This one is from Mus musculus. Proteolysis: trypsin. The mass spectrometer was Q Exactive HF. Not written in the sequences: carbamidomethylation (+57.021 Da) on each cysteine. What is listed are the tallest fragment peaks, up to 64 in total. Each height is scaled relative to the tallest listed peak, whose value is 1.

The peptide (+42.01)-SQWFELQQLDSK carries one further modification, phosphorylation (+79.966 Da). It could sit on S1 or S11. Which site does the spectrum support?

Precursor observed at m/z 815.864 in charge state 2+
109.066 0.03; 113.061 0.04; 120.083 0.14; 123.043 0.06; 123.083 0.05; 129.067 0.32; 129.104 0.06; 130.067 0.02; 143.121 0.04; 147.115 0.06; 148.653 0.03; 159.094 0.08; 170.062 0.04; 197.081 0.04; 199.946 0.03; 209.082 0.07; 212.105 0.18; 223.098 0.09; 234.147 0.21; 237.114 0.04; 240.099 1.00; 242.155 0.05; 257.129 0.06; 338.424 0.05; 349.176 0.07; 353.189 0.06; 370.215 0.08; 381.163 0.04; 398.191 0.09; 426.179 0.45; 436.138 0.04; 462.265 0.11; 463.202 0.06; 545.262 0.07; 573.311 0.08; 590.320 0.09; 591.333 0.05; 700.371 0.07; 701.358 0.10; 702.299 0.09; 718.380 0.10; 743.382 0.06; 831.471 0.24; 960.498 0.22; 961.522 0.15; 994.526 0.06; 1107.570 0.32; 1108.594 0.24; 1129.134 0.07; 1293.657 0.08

Modification at S1 explains y(7) at 831.471, y(8) at 960.498 and y(9) at 1107.570; modification at S11 does not. Result: site S1, (+42.01)-S(+79.97)QWFELQQLDSK.

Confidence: 99%
Explained peaks:
  240.099 b(2)-H3PO4
  426.179 b(3)-H3PO4
  1107.570 y(9)
  831.471 y(7)
  960.498 y(8)
  234.147 y(2)
  120.083 imm(F)
  462.265 y(4)
  701.358 y(6)-NH3
  718.380 y(6)
  590.320 y(5)
  702.299 b(5)-H3PO4
  159.094 imm(W)
  370.215 int. LQQ
  1293.657 y(10)
  349.176 y(3)
  700.371 y(6)-H2O
  147.115 y(1)
  129.104 y(1)-H2O
  257.129 int. QQ
  463.202 int. WFE